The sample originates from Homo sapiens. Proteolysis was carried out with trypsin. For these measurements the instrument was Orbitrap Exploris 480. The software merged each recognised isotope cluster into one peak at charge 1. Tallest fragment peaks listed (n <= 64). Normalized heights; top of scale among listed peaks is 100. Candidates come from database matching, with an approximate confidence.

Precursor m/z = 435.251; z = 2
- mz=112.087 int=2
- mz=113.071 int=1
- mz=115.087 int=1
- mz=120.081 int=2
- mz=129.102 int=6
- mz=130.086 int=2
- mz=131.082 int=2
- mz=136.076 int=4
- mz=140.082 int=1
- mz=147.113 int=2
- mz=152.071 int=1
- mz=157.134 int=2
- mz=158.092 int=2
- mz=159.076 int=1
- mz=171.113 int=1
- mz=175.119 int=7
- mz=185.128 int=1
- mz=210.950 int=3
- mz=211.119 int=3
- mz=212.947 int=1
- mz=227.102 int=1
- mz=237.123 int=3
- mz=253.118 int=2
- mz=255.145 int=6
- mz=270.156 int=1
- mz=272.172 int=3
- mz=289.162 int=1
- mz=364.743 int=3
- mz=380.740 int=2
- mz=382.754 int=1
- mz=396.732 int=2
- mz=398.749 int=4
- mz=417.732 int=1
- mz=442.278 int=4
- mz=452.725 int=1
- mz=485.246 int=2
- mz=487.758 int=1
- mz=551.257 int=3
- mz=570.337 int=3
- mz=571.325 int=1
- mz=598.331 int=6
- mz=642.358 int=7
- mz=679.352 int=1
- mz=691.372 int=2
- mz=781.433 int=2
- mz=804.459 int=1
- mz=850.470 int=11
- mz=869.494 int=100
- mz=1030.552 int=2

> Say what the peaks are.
{"869.494": "prec", "175.119": "y(1)", "642.358": "y(6)", "598.331": "b(6)", "255.145": "y(2)-NH3", "442.278": "y(4)", "211.119": "b(2)-NH3", "570.337": "a(6)", "272.172": "y(2)", "781.433": "y(7)-NH3", "112.087": "immonium R-NH3", "158.092": "y(1)-NH3", "485.246": "b(5)", "571.325": "y(5)"}

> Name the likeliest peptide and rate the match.
ARAEGIPR 0.99

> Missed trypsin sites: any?
1, on the C-terminal side of R2.

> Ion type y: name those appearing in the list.
y1, y2, y4, y5 and y6.